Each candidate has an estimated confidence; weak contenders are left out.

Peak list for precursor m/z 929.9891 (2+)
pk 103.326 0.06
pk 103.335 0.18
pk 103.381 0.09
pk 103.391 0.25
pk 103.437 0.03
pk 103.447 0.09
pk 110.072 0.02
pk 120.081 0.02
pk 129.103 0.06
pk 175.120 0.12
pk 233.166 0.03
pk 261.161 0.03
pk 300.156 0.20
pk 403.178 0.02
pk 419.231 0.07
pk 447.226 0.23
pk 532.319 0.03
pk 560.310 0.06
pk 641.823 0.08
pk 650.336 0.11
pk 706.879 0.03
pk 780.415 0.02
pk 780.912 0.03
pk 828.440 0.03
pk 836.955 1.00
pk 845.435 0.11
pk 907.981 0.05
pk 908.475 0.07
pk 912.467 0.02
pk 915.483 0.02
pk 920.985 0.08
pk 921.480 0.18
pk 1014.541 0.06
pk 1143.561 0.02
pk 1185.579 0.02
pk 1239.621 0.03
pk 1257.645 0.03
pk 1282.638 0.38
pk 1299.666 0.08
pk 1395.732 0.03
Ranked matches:
* ADIFIPSGGRPNTINMR | high, 90%
Modified residues: none; Elemental formula: C80H131N25O24S; Backbone bonds with an ion: 6 of 16; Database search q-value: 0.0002; Source protein: Glu/Leu/Phe/Val dehydrogenase family protein (DVU_0964, Q72DG5); Measured neutral mass: 1857.964 Da; Stretches of unproven order: A1-D2, P6-R10, P11-M16
Identified fragments: y1 (175.120) | y7 (845.435) | y12 (1299.666) | y12²⁺ (650.336) | y13²⁺ (706.879) | y14²⁺ (780.415) | y15²⁺ (836.955) | b3 (300.156) | b4 (447.226) | b5 (560.310) | b10 (1014.541) | y3-NH3 (403.178) | y11-NH3 (1185.579) | y12-NH3 (1282.638) | y12-NH3²⁺ (641.823) | y13-NH3 (1395.732) | y15-NH3²⁺ (828.440) | a4 (419.231) | a5 (532.319) | parent-H2O²⁺ (920.985) | parent-NH3²⁺ (921.480) | internal-IF-CO (233.166) | internal-IF (261.161) | imm(F) (120.081) | y14²⁺ iso1 (780.912)

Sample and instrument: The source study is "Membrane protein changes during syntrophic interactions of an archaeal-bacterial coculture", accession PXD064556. The study's record names Nitratidesulfovibrio vulgaris str. Hildenborough and Methanococcus maripaludis S2. Experimental condition: material: whole cells; medium: CCMA medium, anaerobic, 37 °C; time: stationary phase. Digestion protease: trypsin. Instrument = Orbitrap Exploris 480; fragmentation = HCD.